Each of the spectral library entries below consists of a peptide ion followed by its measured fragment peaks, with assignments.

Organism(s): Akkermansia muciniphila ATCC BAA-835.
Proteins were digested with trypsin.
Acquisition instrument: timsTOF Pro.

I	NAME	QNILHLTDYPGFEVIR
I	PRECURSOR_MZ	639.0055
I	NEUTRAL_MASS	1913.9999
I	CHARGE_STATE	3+
#	m/z	Intensity	annotation
1	243.1102	3	b2
2	356.1927	3	b3
3	387.2694	3	y3
4	459.2423	4	b8-18^2+
5	516.3101	13	y4
6	526.7760	2
7	527.2806	3
8	540.7877	3	b9-18^2+
9	549.7748	9	b9^2+
10	580.2987	4
11	589.3045	5	b5-17
12	598.3126	2	b10^2+
13	606.3316	2	b5
14	616.7982	2
15	655.3445	2	y11^2+
16	663.3774	15	y5
17	701.3953	5
18	720.4014	38	y6
19	785.4246	2
20	802.4550	4	b7-18
21	817.4554	100	y7
22	820.4394	2
23	820.4681	4	b7
24	884.4429	3
25	917.4723	10	b8-18
26	918.4640	19	b8-17
27	935.4918	18	b8
28	980.5090	4	y8
29	981.5176	6
30	1070.5289	5
31	1070.5602	15	a9
32	1080.5394	7	b9-18
33	1082.5269	6
34	1098.5594	8	b9
35	1234.6125	3	b11-18
36	1672.9021	6	y14
37	1786.9156	3
38	1786.9449	3	y15
39	1896.9893	57
40	1915.0016	34	p
END
P(correct): 0.99

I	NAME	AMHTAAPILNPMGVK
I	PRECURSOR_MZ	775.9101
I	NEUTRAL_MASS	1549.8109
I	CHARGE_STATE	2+
#	m/z	Intensity	annotation
1	247.1798	2
2	292.1379	1
3	296.1589	3
4	327.2011	1
5	340.1428	6	b3
6	413.1994	2
7	441.1850	7	b4
8	455.2108	1
9	479.2553	1
10	484.2299	2	a5
11	489.2500	1
12	494.2206	7	b5-18
13	512.2223	6	b5
14	524.2339	1
15	526.2642	2
16	531.2925	6	y5
17	535.3214	1	internal PILNP
18	565.2543	6	b6-18
19	583.2616	18	b6
20	595.7990	2
21	615.8098	2	b12-18^2+
22	636.3454	2
23	653.3262	3	b13^2+
24	653.8535	4
25	654.3639	2
26	664.3311	2
27	665.8699	2	y13-18^2+
28	702.4058	3
29	706.2906	1
30	758.3900	2
31	759.4178	2
32	766.8998	11	p-18^2+
33	784.4172	1
34	793.4108	2	b8
35	818.4504	2
36	968.5560	10	y9
37	1039.6047	3	y10
38	1324.6976	14
39	1348.7335	13	y13
40	1550.8099	100	p
END
P(correct): 0.99

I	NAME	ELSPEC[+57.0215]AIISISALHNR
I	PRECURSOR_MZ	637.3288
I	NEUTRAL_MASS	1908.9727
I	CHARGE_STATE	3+
#	m/z	Intensity	annotation
1	215.1389	12	a2
2	312.1559	25	b3-18
3	426.2219	9	y3
4	428.2112	6
5	462.2681	7
6	482.2562	8
7	500.2665	7
8	517.2808	6
9	539.3029	11	y4
10	546.2007	7
11	550.6221	7
12	550.9509	9
13	556.6168	12	y15^3+
14	571.2529	9	internal PEC[+57.0215]AI
15	575.3442	12
16	610.3435	13	y5
17	628.3282	5
18	628.8512	5
19	646.3823	21
20	648.3910	7
21	659.2849	7
22	669.8512	6
23	697.3706	39	y6
24	718.4152	5
25	742.3760	14	y13^2+
26	774.4406	35
27	812.4407	6
28	897.4874	17	y8
29	903.4875	23
30	964.4896	7
31	1010.5605	7	y9
32	1172.5995	7
33	1236.5897	10
34	1247.6467	5
35	1273.7034	46
36	1354.7167	22	y12
37	1551.9077	7
38	1580.8162	100	y14
39	1667.8398	44	y15
40	1873.9579	9
END
P(correct): 0.99